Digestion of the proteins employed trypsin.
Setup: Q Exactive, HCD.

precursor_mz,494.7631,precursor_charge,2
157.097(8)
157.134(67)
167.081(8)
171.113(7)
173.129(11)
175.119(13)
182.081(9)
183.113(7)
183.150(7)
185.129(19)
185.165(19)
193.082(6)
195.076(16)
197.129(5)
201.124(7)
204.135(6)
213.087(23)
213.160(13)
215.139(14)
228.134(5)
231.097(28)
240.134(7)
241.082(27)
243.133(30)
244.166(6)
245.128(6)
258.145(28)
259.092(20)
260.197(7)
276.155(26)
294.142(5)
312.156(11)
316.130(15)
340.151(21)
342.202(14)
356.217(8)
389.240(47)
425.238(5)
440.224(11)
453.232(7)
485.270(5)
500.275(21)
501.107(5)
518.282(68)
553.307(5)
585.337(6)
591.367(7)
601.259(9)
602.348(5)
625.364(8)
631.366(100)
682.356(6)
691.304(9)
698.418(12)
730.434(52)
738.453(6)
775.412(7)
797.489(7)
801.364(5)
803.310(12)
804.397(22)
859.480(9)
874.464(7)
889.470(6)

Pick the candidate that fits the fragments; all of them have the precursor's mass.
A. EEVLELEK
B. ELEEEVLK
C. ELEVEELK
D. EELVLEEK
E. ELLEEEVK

Pick A, EEVLELEK. Ion types: b and y; matched: 7 for A, 3 for B, 5 for C, 5 for D and 3 for E.

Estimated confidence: 0.99
Peak annotations:
internal VL-28 185.17
internal VL 213.16
internal LE-28 215.14
a2 231.10
b2-18 241.08
internal LE 243.13
y2-18 258.15
b2 259.09
y2 276.16
b3-18 340.15
internal EVL 342.20
internal LEL 356.22
y3 389.24
b4-18 453.23
y4-18 500.28
y4 518.28
y5 631.37
y6 730.43
y7 859.48